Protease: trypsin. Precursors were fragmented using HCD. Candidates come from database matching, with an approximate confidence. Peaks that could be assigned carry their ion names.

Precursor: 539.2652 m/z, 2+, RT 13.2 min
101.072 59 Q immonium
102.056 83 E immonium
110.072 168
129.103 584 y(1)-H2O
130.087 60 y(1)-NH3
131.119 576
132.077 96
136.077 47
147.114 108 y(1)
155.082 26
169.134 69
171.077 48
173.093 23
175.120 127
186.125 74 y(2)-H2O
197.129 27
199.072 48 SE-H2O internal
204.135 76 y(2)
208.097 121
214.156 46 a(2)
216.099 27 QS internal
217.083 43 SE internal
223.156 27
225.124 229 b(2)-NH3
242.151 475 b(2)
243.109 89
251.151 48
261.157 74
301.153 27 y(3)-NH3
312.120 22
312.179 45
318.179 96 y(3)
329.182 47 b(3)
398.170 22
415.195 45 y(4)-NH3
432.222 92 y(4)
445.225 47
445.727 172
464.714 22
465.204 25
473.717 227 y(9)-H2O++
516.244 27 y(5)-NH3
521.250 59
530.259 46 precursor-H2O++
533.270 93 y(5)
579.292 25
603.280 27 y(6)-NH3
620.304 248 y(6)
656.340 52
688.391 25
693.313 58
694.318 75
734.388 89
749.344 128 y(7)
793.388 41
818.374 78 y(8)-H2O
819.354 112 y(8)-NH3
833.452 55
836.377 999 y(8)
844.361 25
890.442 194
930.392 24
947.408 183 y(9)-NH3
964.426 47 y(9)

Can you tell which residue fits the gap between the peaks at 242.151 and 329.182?
They sit 87.031 apart, and that matches serine (S) (residue mass 87.032).

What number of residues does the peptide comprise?
It has 10 residues.

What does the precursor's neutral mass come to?
1076.516 Da, where the mass equals 2 times (m/z − 1.00728).

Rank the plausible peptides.
  LQSESTNNGK (99%)

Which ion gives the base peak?
The identity of the m/z 836.377 peak is y(8): the last 8 residues (SESTNNGK), charge 1+.

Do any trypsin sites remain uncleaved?
None were missed.

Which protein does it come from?
Exosome RNA helicase MTR4 (MTREX, P42285), residues 52 to 61.

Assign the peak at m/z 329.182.
You are looking at b(3) at m/z 329.182, which corresponds to the first 3 residues (LQS), charge 1+.